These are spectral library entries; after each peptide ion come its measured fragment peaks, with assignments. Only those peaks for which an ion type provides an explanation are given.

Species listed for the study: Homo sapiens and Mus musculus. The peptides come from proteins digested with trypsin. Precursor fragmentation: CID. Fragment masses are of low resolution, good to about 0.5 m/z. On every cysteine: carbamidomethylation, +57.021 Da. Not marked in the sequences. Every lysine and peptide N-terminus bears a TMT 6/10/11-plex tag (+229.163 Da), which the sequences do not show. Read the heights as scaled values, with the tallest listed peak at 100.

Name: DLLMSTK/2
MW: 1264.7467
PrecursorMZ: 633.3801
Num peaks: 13
345.11 48 b1+
376.34 35 y1+
458.16 42 b2+
477.29 23 y2+
543.37 20 a3+
564.29 58 y3+
571.29 74 b3+
624.61 100 precursor-H2O++
695.32 70 y4+
702.30 43 b4+
789.52 21 b5+
808.54 54 y5+
921.50 36 y6+
Probability correct: 0.99

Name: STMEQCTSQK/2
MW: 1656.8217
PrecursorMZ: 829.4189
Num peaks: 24
317.30 12 b1+
376.43 21 y1+
418.10 16 b2+
504.30 13 y2+
549.15 16 b3+
591.29 25 y3+
650.20 10 a4+
678.26 38 b4+
679.19 12 b4+ iso1
692.27 22 y4+
806.30 22 b5+
820.81 100 precursor-H2O++
852.45 27 y5+
966.29 13 b6+
980.47 36 y6+
981.47 8 y6+ iso1
1067.42 11 b7+
1109.45 24 y7+
1154.36 10 b8+
1240.42 13 y8+
1241.29 10 y8+ iso1
1282.30 16 b9+
1341.38 16 y9+
1342.28 8 y9+ iso1
Probability correct: 0.99

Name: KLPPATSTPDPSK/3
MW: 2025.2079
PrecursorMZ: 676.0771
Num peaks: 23
280.80 9 y3++
350.75 5 b2++
376.25 9 y1+
386.60 10 y5++
463.16 5 y2+
483.60 11 b5++
533.82 10 b6++
559.46 6 a1+
560.34 92 y3+
561.30 17 y3+ iso1
568.42 9 b7-H2O++
577.36 17 b7++
587.48 3 b1+
627.97 85 b8++
664.10 38 y11++
667.49 4 b9-H2O++
670.07 7 precursor-H2O+++
700.53 11 b2+
734.12 100 b10++
772.43 46 y5+
773.50 10 y5+ iso1
1254.68 11 b8+
1255.61 3 b8+ iso1
Probability correct: 0.99